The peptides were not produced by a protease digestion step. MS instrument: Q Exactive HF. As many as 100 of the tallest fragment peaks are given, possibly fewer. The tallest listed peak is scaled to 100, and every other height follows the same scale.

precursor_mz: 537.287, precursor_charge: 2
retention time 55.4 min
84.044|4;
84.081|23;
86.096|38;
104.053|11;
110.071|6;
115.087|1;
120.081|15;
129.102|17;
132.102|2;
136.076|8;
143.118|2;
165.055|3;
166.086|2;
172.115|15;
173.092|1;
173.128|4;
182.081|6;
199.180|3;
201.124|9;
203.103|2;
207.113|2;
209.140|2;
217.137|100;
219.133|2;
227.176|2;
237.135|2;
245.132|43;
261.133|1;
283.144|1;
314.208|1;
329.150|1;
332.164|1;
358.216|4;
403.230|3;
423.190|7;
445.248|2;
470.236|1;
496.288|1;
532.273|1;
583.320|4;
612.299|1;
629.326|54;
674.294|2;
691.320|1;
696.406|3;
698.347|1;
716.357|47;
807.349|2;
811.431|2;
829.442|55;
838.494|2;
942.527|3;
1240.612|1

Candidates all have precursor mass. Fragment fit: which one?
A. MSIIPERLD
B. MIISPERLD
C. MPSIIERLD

B. b and y ions matched to peaks: 6 for A, 9 for B and 3 for C.

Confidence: 0.99
Annotation: 217.14 = a2, 829.44 = y7, 629.33 = y5, 716.36 = y6, 245.13 = b2, 86.10 = imm. L/I, 104.05 = imm. M, 201.12 = IS internal, 358.22 = b3, 173.13 = IS-CO internal, 84.04 = imm. E-H2O, 942.53 = y8, 403.23 = y3, 199.18 = II-CO internal, 811.43 = y7-H2O, 227.18 = II internal, 445.25 = b4, 314.21 = IIS internal, 532.27 = y4, 698.35 = y6-H2O, 470.24 = SPER internal, 612.30 = y5-NH3, 496.29 = PERL internal